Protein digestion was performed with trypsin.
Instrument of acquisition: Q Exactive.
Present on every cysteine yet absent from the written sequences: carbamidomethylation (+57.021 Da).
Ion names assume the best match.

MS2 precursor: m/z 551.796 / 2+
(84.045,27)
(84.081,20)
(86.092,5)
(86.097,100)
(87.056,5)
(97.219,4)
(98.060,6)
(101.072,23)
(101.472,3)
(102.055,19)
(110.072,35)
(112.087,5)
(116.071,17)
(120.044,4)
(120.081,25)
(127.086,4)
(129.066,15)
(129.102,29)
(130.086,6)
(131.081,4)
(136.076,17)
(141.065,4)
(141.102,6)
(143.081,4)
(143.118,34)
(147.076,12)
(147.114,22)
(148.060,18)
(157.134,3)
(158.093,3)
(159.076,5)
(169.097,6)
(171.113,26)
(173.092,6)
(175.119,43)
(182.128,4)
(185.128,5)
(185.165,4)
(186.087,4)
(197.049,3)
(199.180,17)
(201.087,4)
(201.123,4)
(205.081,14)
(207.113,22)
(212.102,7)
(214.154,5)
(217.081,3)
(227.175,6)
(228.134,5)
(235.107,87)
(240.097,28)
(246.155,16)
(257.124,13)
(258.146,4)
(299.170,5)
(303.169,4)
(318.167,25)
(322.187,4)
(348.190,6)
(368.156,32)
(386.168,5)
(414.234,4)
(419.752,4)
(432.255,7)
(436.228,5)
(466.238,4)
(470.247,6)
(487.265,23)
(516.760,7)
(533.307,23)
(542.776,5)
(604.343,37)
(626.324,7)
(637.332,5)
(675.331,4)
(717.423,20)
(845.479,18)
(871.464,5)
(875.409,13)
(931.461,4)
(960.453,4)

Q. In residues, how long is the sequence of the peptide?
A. Its length is 10 residues.

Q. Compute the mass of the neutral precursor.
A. 1101.577 Da; that is (m/z − 1.00728) times 2.

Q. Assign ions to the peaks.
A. 175.119 = y1; 432.255 = y4; 533.307 = y5; 604.343 = y6; 717.423 = y7; 845.479 = y8; 386.168 = b3; 158.093 = y1-NH3; 258.146 = y5-H2O++; 414.234 = y8-H2O++; 240.097 = b2-H2O; 368.156 = b3-H2O; 102.055 = a1; 84.045 = Imm-E-H2O; 86.097 = Imm-L/I; 101.072 = Imm-Q; 112.087 = Imm-R-NH3

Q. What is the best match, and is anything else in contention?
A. EQQLATSGIR 0.99